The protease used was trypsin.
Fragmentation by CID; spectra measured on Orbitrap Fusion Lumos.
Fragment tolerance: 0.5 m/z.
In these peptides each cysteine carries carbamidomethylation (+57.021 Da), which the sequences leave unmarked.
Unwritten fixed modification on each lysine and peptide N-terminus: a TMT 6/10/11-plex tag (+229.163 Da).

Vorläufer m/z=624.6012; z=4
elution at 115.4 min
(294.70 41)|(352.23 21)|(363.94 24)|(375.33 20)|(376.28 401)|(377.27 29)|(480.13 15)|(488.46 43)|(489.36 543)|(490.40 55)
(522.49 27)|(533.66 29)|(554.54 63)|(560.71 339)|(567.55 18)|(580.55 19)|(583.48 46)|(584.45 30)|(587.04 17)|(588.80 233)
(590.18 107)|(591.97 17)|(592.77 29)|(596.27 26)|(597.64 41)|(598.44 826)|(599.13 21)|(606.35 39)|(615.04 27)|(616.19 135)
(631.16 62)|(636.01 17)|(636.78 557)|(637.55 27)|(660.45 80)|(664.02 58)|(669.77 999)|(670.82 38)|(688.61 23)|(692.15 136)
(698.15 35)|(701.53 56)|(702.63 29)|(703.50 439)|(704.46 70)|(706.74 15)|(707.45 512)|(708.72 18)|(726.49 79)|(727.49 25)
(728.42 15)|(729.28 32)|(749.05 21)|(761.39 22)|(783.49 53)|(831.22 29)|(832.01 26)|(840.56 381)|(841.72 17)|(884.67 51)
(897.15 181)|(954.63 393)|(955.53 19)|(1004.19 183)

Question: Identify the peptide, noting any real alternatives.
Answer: LHDLMHFNTLNNIDVIK, 0.99

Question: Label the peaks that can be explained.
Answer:
mz,ion
376.28,y1
377.27,y1 M+1
489.36,y2
490.40,y2 M+1
560.71,b12+++
598.44,b13+++
636.78,b14+++
669.77,b9++ or b15+++
703.50,y4
704.46,y4 M+1
707.45,b16+++
726.49,b10++
783.49,b11++
840.56,b12++
897.15,b13++
954.63,b14++
1004.19,b15++

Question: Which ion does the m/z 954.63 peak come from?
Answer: It is b14++ at m/z 954.63: the first 14 residues (LHDLMHFNTLNNID), charge 2+.

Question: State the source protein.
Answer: Cytosolic phospholipase A2 (PLA2G4A, P47712), residues 693 to 709.